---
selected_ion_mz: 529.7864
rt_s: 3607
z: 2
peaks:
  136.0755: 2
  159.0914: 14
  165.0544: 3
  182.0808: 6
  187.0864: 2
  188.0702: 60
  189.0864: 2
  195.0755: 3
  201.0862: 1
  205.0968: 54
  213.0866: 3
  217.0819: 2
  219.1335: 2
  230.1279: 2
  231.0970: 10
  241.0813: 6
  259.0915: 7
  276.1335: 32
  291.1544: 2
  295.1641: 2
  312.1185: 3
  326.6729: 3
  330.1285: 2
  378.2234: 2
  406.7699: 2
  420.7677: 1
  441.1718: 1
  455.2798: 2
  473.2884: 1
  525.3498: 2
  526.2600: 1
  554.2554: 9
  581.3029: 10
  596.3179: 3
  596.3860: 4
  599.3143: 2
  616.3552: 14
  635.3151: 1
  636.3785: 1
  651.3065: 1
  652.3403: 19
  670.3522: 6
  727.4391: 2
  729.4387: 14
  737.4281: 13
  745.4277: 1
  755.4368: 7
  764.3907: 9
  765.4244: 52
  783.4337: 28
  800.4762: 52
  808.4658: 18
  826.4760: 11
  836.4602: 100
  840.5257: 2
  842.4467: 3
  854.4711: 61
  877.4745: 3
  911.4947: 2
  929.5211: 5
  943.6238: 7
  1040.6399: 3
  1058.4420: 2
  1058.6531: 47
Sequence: EEALRALAW (99%)
Precursor error: +2.5 ppm | Backbone bonds with an ion: 8 of 8 | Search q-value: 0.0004 | From protein: Solute carrier family 2, facilitated glucose transporter member 6 (SLC2A6, Q9UGQ3) | Residues: 228-236 | Taxon: Homo sapiens | Observed mass: 1057.558 Da | Residues the ladder does not order: none
Peak annotations:
159.0914  imm. W
187.0864  y1-H2O
201.0862  EA internal
205.0968  y1
231.0970  a2
241.0813  b2-H2O
259.0915  b2
276.1335  y2
291.1544  b5-H2O^2
312.1185  b3-H2O
326.6729  b6-H2O^2
330.1285  b3
581.3029  b5-H2O
599.3143  b5
616.3552  y5
652.3403  b6-H2O
670.3522  b6
729.4387  y6
755.4368  a7
765.4244  b7-H2O
783.4337  b7
800.4762  y7
826.4760  a8
836.4602  b8-H2O
854.4711  b8
929.5211  y8

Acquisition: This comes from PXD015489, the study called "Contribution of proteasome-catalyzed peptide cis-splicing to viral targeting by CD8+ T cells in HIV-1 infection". The analysed material came from Homo sapiens. Recorded for this sample: strain: C8166; material: T cell line cells; treatment: HIV-1 IIIB infection; extract: HLA class I-bound peptides (W6/32 immunoprecipitation). Digestion protocol: none (no protease). The instrument in this experiment was Orbitrap Fusion Lumos.